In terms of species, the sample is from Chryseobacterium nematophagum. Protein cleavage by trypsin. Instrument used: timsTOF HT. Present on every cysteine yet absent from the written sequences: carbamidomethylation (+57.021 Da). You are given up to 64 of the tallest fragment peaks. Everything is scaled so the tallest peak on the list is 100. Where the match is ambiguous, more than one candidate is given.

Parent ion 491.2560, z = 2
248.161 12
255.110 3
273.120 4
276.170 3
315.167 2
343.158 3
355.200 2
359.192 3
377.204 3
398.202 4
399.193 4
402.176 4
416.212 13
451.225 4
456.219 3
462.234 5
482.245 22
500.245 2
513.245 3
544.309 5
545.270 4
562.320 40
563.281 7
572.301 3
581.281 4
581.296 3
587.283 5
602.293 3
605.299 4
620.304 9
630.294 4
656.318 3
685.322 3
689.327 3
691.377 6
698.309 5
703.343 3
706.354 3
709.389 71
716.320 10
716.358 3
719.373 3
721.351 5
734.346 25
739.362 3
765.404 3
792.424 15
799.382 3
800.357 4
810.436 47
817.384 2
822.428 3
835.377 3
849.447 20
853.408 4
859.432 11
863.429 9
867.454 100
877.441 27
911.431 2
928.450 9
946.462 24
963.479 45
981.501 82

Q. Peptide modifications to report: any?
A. No.

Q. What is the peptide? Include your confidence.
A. NGTFKGETK
Posterior probability: 99%
Other candidates: nothing close

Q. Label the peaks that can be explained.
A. y2 at 248.161 | b3-H2O at 255.110 | b3 at 273.120 | FK internal at 276.170 | KGE internal at 315.167 | y6²⁺ at 355.200 | y3-H2O at 359.192 | y3 at 377.204 | b4-H2O at 402.176 | y4-H2O at 416.212 | FKGE internal at 462.234 | precursor-H2O²⁺ at 482.245 | y5-H2O at 544.309 | y5 at 562.320 | b6 at 605.299 | y6-H2O at 691.377 | a7 at 706.354 | y6 at 709.389 | b7 at 734.346 | y7-H2O at 792.424 | y7 at 810.436 | b8-H2O at 817.384 | y8-H2O at 849.447 | y8 at 867.454 | precursor at 981.501

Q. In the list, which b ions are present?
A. b3, b6 and b7.

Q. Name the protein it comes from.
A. T9SS C-terminal target domain-containing protein (D1631_16415, A0A3M7TIM7), residues 694 to 702 (shared; other genes: 1).